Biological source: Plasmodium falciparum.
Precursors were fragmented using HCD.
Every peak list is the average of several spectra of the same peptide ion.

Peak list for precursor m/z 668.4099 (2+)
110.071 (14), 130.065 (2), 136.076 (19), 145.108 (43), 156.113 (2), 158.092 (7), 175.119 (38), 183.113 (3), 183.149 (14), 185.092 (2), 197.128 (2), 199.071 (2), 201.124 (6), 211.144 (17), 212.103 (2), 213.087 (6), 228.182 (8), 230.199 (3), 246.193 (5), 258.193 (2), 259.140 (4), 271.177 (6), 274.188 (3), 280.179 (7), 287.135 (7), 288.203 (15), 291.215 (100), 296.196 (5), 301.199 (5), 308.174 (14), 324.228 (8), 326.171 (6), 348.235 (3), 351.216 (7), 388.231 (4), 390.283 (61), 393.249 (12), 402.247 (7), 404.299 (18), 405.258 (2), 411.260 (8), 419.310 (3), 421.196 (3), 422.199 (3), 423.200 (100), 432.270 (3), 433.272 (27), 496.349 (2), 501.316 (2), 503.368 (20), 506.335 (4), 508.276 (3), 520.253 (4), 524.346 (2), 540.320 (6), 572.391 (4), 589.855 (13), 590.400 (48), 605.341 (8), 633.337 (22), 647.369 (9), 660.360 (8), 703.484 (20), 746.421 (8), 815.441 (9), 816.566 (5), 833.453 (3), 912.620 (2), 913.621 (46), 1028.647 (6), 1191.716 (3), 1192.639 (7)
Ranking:
#1 [+144.1021]-YDPLLSIVK[+144.1021], probability 0.99
Modifications: an iTRAQ 4-plex tag on the N-terminus and an iTRAQ 4-plex tag on K9
Theoretical neutral mass: 1334.8053 Da
Share of listed intensity explained: 69%
Assigned peaks: immonium Y (136.076), intact tag (145.108), int. LS-H2O (183.113), int. PL-CO (183.149), int. DP-CO (185.092), int. LS (201.124), int. PL (211.144), int. DP (213.087), y1-NH3 (274.188), a1 (280.179), y1 (291.215), b1 (308.174), int. PLL (324.228), int. DPL (326.171), y2 (390.283), int. PLLS (411.260), b2 (423.200), y3 (503.368), b3 (520.253), int. PLLSI (524.346), y4-H2O (572.391), y4 (590.400), a4 (605.341), b4 (633.337), y5 (703.484), b5 (746.421), b6-H2O (815.441), y6 (816.566), b6 (833.453), y7 (913.621), y8 (1028.647)